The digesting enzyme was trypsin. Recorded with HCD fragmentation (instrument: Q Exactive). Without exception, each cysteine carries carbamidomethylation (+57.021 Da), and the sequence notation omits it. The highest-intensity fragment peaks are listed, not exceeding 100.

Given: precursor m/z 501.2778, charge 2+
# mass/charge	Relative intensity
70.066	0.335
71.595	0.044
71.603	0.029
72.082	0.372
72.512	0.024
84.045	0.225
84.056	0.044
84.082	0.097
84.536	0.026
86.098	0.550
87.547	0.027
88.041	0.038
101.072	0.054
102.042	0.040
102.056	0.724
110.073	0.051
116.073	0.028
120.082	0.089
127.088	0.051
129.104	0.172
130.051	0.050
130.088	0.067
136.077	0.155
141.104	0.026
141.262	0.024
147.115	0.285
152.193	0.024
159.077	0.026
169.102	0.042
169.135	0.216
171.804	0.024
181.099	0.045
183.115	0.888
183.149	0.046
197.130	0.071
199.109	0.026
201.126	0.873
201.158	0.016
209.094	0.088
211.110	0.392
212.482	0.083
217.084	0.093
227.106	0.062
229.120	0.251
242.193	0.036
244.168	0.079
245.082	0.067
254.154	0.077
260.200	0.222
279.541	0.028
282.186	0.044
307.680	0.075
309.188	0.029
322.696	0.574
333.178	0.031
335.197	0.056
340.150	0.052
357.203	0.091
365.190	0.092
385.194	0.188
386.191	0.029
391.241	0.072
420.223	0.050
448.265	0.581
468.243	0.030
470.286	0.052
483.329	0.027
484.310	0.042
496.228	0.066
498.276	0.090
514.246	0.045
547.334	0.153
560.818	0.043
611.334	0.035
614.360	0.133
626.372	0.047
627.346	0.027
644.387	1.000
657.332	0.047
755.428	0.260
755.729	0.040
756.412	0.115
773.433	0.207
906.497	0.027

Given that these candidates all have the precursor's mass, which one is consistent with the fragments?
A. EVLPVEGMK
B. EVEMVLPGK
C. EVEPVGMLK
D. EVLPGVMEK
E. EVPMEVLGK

Chosen: C (EVEPVGMLK).

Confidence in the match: high
Fragment assignments: 70.07 imm P, 72.08 imm V, 84.05 imm E-H2O, 84.08 imm K-NH3, 86.10 imm L/I, 102.06 a1, 129.10 y1-H2O, 130.09 y1-NH3, 147.12 y1, 169.14 int(PV-CO), 197.13 int(PV), 199.11 int(EP-CO), 201.13 a2, 209.09 int(EP-H2O), 211.11 b2-H2O, 227.11 int(EP), 229.12 b2, 254.15 int(PVG), 260.20 y2, 322.70 y6²⁺, 340.15 b3-H2O, 385.19 int(PVGM), 391.24 y3, 448.27 y4, 547.33 y5, 644.39 y6, 755.43 y7-H2O, 756.41 y7-NH3, 773.43 y7